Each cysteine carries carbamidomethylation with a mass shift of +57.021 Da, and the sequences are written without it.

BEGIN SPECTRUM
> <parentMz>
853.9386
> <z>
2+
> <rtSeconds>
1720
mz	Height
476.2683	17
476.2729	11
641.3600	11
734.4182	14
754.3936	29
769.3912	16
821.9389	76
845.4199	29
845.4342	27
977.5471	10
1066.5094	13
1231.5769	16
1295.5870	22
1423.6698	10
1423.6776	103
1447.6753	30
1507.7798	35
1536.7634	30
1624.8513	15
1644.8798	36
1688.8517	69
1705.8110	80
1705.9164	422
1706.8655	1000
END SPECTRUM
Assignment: GLIKNDNTM(+15.99)EVTDLK
Estimated confidence: 90%
Could also be: none
Formula: C71H123N19O27S
Precursor error: +4.1 ppm
Bonds covered: 6 of 14
Neutral mass: 1705.863 Da
Residues the ladder does not order: G1-L2, N5-D6, N7-V11, T12-D13, L14-K15
Matched peaks:
| m/z | ion |
|---|---|
| 476.27 | y4 |
| 1066.51 | y9 |
| 1295.59 | y11 |
| 1423.67 | y12 |
| 1536.76 | y13 |
| 641.36 | b6 |
| 1231.58 | b11 |
| 1447.68 | b13 |
| 821.94 | prec-CH4SO++ |
| 845.42 | prec-NH3++ |
| 1706.87 | prec |

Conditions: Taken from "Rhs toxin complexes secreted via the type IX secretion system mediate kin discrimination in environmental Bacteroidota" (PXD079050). Organism: Chryseobacterium nematophagum. Conditions of this sample: material: culture supernatant (secreted proteins); time: overnight culture; extract: TCA precipitation. enzyme=trypsin. Analysis was carried out on timsTOF HT.